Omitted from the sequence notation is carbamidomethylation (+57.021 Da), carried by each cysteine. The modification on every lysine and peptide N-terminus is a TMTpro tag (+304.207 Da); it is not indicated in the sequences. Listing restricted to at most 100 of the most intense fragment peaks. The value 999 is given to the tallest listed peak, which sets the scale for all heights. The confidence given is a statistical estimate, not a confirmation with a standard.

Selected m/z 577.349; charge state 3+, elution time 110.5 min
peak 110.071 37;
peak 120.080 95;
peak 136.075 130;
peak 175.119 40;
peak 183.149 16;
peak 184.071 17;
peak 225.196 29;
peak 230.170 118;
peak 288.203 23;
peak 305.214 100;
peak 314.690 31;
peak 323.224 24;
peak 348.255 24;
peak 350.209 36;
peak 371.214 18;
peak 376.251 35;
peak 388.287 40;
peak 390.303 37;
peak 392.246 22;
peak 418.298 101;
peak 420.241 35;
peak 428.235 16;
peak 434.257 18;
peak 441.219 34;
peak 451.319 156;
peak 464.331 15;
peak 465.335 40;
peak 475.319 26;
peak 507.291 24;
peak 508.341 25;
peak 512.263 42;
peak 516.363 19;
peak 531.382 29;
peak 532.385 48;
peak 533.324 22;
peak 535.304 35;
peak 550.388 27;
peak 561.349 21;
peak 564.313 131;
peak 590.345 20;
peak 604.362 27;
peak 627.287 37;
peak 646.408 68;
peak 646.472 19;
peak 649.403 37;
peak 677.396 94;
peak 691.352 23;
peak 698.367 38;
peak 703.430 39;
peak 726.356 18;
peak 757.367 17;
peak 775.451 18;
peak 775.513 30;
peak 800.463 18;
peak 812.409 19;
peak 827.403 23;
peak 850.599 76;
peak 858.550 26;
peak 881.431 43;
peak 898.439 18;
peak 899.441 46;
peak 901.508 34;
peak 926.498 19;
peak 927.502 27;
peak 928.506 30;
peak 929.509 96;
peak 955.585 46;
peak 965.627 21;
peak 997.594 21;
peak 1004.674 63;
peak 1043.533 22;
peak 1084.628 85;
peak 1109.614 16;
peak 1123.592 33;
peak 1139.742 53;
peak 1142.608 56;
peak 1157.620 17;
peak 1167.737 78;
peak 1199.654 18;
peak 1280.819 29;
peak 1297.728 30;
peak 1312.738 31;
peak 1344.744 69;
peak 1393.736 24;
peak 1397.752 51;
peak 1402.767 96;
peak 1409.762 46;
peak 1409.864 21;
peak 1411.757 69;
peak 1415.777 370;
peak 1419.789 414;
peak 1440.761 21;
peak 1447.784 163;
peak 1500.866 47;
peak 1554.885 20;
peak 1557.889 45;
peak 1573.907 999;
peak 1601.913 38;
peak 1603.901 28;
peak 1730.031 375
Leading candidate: unidentified
Observed mass: 1729.025 Da

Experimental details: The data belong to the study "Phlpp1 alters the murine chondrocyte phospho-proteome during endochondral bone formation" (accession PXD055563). Species: Mus musculus. Experimental condition: material: chondrocytes; extract: total protein (unenriched); fraction: 09. Enzyme: trypsin. MS used: Orbitrap Fusion Lumos.